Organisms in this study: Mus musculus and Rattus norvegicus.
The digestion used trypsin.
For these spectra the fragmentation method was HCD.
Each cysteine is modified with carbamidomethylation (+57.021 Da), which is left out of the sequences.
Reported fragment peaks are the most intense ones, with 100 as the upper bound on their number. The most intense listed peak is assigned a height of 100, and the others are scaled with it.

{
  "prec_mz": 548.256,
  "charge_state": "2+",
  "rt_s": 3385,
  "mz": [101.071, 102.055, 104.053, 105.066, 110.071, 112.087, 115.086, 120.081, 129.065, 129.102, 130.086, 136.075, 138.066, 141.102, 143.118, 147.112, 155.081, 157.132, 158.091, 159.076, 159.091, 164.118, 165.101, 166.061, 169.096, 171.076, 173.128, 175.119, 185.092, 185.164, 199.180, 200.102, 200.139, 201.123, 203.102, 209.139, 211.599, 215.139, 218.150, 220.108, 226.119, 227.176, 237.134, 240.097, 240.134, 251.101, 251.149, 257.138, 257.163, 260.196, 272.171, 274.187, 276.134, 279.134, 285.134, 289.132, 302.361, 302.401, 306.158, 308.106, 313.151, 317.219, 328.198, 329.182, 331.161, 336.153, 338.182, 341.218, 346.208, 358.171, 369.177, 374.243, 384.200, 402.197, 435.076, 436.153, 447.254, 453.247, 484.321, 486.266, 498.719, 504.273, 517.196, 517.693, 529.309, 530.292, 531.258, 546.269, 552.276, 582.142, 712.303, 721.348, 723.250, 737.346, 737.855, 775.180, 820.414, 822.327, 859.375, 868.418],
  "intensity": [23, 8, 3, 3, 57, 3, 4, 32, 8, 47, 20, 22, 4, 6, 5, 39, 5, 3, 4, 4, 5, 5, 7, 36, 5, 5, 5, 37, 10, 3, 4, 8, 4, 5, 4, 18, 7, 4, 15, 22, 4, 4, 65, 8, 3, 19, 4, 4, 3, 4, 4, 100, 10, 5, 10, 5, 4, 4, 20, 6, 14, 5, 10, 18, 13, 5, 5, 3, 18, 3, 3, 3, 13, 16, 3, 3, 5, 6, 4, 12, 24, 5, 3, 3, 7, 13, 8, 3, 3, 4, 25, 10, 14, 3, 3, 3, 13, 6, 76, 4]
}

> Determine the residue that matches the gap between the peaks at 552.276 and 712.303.
That is a gap of 160.027, so it matches cysteine (C) with carbamidomethylation (residue mass 160.031).

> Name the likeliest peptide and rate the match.
VHFCYDVR
Reliability: secure, 99%

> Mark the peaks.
[(110.071, "imm H"), (112.087, "imm R-NH3"), (120.081, "imm F"), (136.075, "imm Y"), (158.091, "y1-NH3"), (175.119, "y1"), (209.139, "a2"), (237.134, "b2"), (257.138, "internal-HF-CO"), (257.163, "y2-NH3"), (274.187, "y2"), (285.134, "internal-HF"), (308.106, "internal-FC"), (384.200, "b3"), (498.719, "y7^2+"), (552.276, "y4"), (712.303, "y5"), (822.327, "b6"), (859.375, "y6")]

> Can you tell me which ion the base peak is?
m/z 274.187 represents y2, namely the last 2 residues (VR), charge 1+.

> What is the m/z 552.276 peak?
The identity of the m/z 552.276 peak is y4: the last 4 residues (YDVR), charge 1+.

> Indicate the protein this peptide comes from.
Osmosensitive cation channel TMEM63C (Tmem63c, Q8CBX0, Mus musculus), residues 251 to 258; number of other genes with the same peptide: 2.

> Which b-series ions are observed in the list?
b2, b3 and b6.